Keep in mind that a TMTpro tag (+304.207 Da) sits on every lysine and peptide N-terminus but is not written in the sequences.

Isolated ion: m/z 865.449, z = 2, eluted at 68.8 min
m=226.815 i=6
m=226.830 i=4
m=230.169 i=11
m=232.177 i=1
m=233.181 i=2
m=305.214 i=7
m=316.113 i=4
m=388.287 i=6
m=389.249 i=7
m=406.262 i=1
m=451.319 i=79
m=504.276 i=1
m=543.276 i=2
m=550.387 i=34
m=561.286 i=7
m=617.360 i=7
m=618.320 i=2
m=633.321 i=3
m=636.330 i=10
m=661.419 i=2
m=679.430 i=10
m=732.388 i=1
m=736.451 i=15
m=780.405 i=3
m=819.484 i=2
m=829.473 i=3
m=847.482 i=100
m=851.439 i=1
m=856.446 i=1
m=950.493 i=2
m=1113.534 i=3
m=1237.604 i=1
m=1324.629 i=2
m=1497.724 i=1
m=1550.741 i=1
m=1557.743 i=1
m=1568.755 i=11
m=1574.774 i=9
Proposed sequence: TSTGEAFDLDTLR
Match confidence: strong
Close rivals: none found
PTMs: only the fixed ones; Calculated monoisotopic mass: 1728.8855 Da; Matched intensity: 10%; Bonds covered: 8 of 12; Stretches of unproven order: T3-E5, T11-R13
Peak annotations:
305.214  cleaved tag
389.249  y3
406.262  b1
504.276  y4
617.360  y5
732.388  y6
780.405  b5
851.439  b6
856.446  precursor-H2O^2
950.493  y8
1113.534  b8
1237.604  y11
1324.629  y12

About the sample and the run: Sample source (organism): Bdellovibrio bacteriovorus HD100. Sample details: strain: HD100 and K-12 MG1655; material: cell pellet; genotype: wild type; medium: Ca/HEPES buffer. The enzyme used for digestion was trypsin. The experiment used Orbitrap Fusion Lumos as its mass spectrometer.